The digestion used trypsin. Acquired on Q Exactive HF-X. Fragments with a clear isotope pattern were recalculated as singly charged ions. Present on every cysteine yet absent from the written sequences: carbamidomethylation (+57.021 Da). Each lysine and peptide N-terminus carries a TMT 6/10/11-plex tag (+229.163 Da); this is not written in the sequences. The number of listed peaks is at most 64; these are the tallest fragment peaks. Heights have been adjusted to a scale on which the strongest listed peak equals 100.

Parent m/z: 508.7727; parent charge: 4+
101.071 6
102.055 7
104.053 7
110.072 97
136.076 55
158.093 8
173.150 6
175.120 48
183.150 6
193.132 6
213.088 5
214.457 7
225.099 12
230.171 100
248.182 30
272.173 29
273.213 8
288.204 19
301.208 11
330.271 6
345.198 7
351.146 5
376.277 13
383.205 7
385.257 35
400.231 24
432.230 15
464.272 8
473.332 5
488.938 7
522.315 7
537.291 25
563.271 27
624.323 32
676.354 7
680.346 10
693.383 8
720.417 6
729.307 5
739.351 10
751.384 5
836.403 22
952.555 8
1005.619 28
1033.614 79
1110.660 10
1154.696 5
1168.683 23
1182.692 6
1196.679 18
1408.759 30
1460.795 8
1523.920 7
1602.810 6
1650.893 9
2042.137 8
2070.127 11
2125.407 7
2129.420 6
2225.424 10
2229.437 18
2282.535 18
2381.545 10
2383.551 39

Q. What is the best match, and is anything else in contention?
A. DSMLKYPDSHQPR
Confidence: 0.99
Could also be: none

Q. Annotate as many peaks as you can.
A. immonium Q at 101.071 | immonium M at 104.053 | immonium H at 110.072 | immonium Y at 136.076 | y1-NH3 at 158.093 | y1 at 175.120 | int. PD at 213.088 | int. SH at 225.099 | intact tag at 230.171 | y2 at 272.173 | b1 at 345.198 | y3-NH3 at 383.205 | y3 at 400.231 | b2 at 432.230 | y4 at 537.291 | b3 at 563.271 | y5 at 624.323 | b4 at 676.354 | y6 at 739.351 | y7 at 836.403 | a5 at 1005.619 | b5 at 1033.614 | a6 at 1168.683 | b6 at 1196.679 | b8 at 1408.759

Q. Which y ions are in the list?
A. y1, y2, y3, y4, y5, y6 and y7.

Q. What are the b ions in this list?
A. b1, b2, b3, b4, b5, b6 and b8.